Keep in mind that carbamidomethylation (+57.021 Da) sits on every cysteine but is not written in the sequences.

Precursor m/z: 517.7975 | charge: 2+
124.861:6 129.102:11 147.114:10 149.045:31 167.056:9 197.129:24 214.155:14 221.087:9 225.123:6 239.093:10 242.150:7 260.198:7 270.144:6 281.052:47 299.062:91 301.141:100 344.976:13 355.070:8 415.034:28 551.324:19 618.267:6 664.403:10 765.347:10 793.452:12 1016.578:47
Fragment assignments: y1 (147.114) | y2 (260.198) | y5 (551.324) | y6 (664.403) | y7 (793.452) | b2 (242.150) | y1-H2O (129.102) | b2-NH3 (225.123) | a2 (214.155)
Rank 1: QLEISGFLK
Conf.: 99%
Formula: C48H79N11O14
Matched intensity: 18%
Backbone bonds with an ion: 5 of 8
Protein match: Protein FAM98B (FAM98B, Q52LJ0)
Location: 81-89
Organism: Homo sapiens
Measured neutral mass: 1033.580 Da
Peptide ends: one end was not made by the enzyme
Stretches of unproven order: Q1-L2, S5-F7

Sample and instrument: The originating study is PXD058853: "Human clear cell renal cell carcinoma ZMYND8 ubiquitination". The specimen is from Homo sapiens. Recorded for this sample: strain: HEK293T; material: cell lysate immunoprecipitate; genotype: overexpression of tagged ZMYND8, ubiquitin and SPOP. Proteins were digested with trypsin. MS/MS acquired on LTQ Orbitrap Elite. The peak lists were processed by MaxQuant, which moves fragments of known charge to their 1+ m/z.